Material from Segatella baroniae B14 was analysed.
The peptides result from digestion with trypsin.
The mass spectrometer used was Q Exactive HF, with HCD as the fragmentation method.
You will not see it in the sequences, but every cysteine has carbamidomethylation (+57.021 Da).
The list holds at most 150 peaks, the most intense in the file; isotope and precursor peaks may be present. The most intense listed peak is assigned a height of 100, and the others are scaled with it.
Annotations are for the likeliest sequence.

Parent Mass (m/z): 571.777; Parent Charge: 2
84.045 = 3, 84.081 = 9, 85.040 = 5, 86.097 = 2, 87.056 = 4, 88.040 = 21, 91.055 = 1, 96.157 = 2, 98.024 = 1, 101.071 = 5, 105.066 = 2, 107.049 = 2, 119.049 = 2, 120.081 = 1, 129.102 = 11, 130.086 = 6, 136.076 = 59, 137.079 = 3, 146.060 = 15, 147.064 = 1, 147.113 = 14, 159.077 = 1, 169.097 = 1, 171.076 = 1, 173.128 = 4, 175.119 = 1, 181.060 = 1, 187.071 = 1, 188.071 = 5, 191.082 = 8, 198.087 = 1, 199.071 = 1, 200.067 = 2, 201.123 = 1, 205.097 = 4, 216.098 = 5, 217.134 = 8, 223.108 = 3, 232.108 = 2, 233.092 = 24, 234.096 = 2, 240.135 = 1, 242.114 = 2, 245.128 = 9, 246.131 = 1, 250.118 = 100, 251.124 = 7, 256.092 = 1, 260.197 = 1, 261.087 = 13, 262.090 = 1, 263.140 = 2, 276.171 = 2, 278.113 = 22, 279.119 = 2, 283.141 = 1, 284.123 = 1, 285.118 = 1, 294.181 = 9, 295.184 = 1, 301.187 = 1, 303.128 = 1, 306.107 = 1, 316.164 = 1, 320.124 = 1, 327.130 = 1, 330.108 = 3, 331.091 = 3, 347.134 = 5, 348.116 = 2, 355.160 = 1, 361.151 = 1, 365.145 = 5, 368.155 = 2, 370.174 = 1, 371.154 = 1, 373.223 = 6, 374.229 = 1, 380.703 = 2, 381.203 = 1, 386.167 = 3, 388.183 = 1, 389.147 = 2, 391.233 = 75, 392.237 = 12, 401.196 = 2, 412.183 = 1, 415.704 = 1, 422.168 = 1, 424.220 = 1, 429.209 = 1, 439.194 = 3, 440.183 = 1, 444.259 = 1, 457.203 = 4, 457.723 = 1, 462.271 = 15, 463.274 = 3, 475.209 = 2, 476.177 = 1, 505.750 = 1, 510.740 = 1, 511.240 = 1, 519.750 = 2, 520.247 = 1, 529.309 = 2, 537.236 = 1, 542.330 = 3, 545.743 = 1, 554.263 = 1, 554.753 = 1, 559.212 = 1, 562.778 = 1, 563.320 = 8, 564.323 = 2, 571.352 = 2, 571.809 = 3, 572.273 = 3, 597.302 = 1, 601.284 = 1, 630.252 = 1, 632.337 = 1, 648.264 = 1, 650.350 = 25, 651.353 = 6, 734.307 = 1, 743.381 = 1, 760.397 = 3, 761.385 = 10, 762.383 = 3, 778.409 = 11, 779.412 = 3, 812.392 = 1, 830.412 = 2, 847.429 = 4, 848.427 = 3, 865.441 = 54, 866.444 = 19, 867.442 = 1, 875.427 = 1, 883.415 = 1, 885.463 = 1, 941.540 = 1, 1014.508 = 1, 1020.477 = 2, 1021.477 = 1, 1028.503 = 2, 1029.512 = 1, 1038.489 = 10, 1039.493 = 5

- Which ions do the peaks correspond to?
  immonium Q-NH3 (84.045), immonium K-NH3 (84.081), a1 (87.056), immonium Q (101.071), immonium F (120.081), y1-H2O (129.102), y1-NH3 (130.086), immonium Y (136.076), immonium Y 13C (137.079), y1 (147.113), int. AP (169.097), int. SQ-H2O (198.087), int. SQ (216.098), int. PF-CO (217.134), int. PF (245.128), int. PF 13C (246.131), a2 (250.118), a2 13C (251.124), b2-NH3 (261.087), b2-NH3 13C (262.090), y2-H2O (276.171), b2 (278.113), b2 13C (279.119), int. SQS-H2O (285.118), y2 (294.181), y2 13C (295.184), int. SQS (303.128), int. APF (316.164), b3-H2O (347.134), b3-NH3 (348.116), b3 (365.145), y3-H2O (373.223), y3-H2O 13C (374.229), y7-H2O++ (380.703), y7-H2O++ 13C (381.203), int. QSTA (388.183), y3 (391.233), y3 13C (392.237), y8-H2O++ (424.220), y4-H2O (444.259), y4 (462.271), y4 13C (463.274), b4-NH3 (476.177), y9-H2O++ (505.750), precursor-H2O++ (562.778), y5 (563.320), y5 13C (564.323), y6-H2O (632.337), y6 (650.350), y6 13C (651.353), b7-H2O (734.307), y7-H2O (760.397), y7-NH3 (761.385), y7-NH3 13C (762.383), y7 (778.409), y7 13C (779.412), y8-H2O (847.429), y8-H2O 13C (848.427), y8 (865.441), y8 13C (866.444), y8 13C2 (867.442), y9 (1028.503), y9 13C (1029.512)

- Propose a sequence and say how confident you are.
  1. NYSQSTAPFK - 0.99

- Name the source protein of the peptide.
  Thiol oxidoreductase (PBR_0669, D8DZR2), residues 96 to 105.

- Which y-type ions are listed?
  y1, y2, y3, y4, y5, y6, y7, y8 and y9.

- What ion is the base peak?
  m/z 250.118 represents a2, namely the first 2 residues (NY), charge 1+, minus CO.

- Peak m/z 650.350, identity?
  mz=650.350; ion=y6; description=the last 6 residues (STAPFK), charge 1+